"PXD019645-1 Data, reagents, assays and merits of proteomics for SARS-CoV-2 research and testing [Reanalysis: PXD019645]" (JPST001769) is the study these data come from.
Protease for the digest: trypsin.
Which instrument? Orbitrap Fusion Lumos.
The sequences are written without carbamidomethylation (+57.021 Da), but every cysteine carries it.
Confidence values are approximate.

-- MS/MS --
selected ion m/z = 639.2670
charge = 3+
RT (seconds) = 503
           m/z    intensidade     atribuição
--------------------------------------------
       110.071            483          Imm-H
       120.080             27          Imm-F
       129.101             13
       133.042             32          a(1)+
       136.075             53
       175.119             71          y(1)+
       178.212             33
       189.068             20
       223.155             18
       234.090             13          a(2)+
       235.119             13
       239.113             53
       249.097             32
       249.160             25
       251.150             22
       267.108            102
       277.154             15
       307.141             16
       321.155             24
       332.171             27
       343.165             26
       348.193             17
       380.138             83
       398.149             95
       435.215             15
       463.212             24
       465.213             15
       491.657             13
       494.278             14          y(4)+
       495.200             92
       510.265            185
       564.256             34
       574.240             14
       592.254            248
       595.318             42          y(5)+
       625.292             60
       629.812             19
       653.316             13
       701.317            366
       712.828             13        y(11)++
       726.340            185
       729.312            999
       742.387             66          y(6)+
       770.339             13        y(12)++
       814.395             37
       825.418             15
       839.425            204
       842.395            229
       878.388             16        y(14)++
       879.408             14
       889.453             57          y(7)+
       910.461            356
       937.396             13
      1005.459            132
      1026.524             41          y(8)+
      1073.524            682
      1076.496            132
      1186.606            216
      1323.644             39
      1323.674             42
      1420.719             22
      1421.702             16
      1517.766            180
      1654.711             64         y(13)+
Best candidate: CTDDTHCHFFTFATR (0.99)
Mods: only the fixed ones
Molecular formula: C82H114N24O26S2
Monoisotopic mass: 1914.7778 Da
Precursor error: +0.7 ppm
Bonds covered: 10 of 14